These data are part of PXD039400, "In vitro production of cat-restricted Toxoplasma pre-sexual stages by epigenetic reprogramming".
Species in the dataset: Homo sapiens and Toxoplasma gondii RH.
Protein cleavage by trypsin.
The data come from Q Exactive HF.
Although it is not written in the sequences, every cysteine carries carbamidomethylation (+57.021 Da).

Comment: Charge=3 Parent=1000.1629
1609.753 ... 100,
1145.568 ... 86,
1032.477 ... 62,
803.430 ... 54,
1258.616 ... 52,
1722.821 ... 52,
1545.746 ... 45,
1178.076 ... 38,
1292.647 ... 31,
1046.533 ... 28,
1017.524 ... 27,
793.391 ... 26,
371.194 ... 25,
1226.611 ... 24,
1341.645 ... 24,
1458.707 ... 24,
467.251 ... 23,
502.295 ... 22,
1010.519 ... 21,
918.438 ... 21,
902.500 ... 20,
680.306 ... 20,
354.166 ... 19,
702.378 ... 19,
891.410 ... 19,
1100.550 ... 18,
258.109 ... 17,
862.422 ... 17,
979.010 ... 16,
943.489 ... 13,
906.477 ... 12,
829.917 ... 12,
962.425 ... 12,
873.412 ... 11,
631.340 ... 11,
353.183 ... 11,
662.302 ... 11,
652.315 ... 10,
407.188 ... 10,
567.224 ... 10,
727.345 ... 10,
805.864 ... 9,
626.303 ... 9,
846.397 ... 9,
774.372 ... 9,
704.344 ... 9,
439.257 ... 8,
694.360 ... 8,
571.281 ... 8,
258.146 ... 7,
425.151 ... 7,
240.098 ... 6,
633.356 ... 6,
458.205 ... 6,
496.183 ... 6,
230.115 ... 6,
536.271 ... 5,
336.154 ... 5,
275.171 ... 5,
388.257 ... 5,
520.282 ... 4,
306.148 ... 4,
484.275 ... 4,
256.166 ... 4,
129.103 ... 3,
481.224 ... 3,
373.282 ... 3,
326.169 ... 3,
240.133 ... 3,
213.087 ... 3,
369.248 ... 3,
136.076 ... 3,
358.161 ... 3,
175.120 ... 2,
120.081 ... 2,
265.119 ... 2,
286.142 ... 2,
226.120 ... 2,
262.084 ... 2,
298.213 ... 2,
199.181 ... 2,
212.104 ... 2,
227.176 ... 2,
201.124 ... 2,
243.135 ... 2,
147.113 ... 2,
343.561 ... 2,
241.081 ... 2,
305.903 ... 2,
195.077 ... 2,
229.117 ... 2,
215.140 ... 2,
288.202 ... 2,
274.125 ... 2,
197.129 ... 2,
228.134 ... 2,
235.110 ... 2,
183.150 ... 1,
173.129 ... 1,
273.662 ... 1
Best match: QELLCTYAALILSDDKM(+15.99)DVTAENIQK
Est. probability: 0.99
Other candidates: none in contention
PTMs: oxidation on M17
Bond coverage: 17 of 25
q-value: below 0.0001
Protein match: 60S ribosomal protein P1 (A0A0F6VX85)
Position in protein: 15-40
Protein's organism: Toxoplasma gondii
Observed mass: 2997.467 Da
Order not shown by the fragments: Q1-E2, C5-A8, A9-I11, S13-D14, K16-M17
Peak labels: y1-H2O at 129.103; imm. Y at 136.076; y1 at 147.113; internal LS-CO at 173.129; internal LL-CO at 199.181; internal LS at 201.124; internal EL-CO at 215.140; internal LL at 227.176; internal NI at 228.134; a2 at 230.115; internal YA at 235.110; b2-H2O at 240.098; b2-NH3 at 241.081; internal EL at 243.135; internal AAL at 256.166; b2 at 258.109; y2-NH3 at 258.146; internal CT at 262.084; internal TY at 265.119; internal LC at 274.125; y2 at 275.171; internal ALI at 298.213; internal YAA at 306.148; internal TYA at 336.154; b3-H2O at 353.183; b3-NH3 at 354.166; internal AALI at 369.248; b3 at 371.194; y3 at 388.257; internal CTY at 425.151; b4-NH3 at 467.251; b4 at 484.275; internal CTYA at 496.183; y4 at 502.295; b5-H2O at 626.303; y5 at 631.340; y6 at 702.378; y12 2+ at 704.344; b6-H2O at 727.345; y7 at 803.430; y8 at 902.500; b8-NH3 at 962.425; y18 2+ at 1010.519; y9 at 1017.524; b9-H2O at 1032.477; b10-H2O at 1145.568; y11 at 1292.647; y13-CH4SO at 1458.707; y14-CH4SO at 1545.746; y14 at 1609.753; y15 at 1722.821